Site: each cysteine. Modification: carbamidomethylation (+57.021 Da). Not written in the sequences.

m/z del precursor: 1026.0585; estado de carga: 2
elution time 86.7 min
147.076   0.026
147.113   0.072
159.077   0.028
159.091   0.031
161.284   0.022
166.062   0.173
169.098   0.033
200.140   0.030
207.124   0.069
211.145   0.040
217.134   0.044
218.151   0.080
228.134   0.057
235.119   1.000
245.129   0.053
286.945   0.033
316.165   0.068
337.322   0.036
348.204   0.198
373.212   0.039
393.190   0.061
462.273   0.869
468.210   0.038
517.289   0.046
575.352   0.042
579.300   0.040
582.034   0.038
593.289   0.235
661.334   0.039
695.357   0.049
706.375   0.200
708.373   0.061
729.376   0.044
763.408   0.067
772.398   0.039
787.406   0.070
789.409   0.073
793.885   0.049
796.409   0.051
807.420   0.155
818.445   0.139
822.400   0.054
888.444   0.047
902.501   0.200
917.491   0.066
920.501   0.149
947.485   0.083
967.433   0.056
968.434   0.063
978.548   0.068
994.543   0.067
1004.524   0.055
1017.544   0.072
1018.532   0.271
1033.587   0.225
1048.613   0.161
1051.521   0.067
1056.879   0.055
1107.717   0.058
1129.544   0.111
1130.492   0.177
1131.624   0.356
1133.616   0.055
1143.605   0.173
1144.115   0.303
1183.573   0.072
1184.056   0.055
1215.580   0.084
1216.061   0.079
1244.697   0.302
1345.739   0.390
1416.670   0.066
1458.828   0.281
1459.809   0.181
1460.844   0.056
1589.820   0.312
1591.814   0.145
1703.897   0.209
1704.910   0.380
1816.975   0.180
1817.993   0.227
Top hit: PHINMLTILAEENLPFAK, probability 99%
Molecular formula: C94H151N23O26S; Calculated monoisotopic mass: 2050.0921 Da; Mass error: +5.0 ppm; From protein: Pre-mRNA cleavage complex 2 protein Pcf11 (PCF11, O94913); Residues: 35-52; Taxon: Homo sapiens; Observed mass: 2050.102 Da; Residues whose order the peaks leave open: P1-H2, N4-M5, E12-N13, P15-F16
Labelled peaks: y1+ at 147.113 | y2-H2O+ at 200.140 | a2+ at 207.124 | LP internal at 211.145 | PF-CO internal at 217.134 | y2+ at 218.151 | IN internal at 228.134 | b2+ at 235.119 | PF internal at 245.129 | PFA internal at 316.165 | b3+ at 348.204 | y4+ at 462.273 | y5+ at 575.352 | b5+ at 593.289 | b6+ at 706.375 | b7-H2O+ at 789.409 | b7+ at 807.420 | y7+ at 818.445 | b8-H2O+ at 902.501 | b16++ at 917.491 | b8+ at 920.501 | y8+ at 947.485 | parent-NH3++ at 1017.544 | y9+ at 1018.532 | b9+ at 1033.587 | y10+ at 1131.624 | y11+ at 1244.697 | y12+ at 1345.739 | y13+ at 1458.828 | b14+ at 1589.820 | y15+ at 1703.897 | y15+ 13C at 1704.910 | y16+ at 1816.975 | y16+ 13C at 1817.993

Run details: Organism of origin: Homo sapiens. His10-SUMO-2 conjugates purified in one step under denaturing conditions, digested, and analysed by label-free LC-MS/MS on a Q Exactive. Sample conditions: strain: U2OS; treatment: hydroxyurea; time: 24 h; extract: His10-SUMO-2 conjugate purification (denaturing). Protease used: trypsin. Method used for fragmentation: HCD.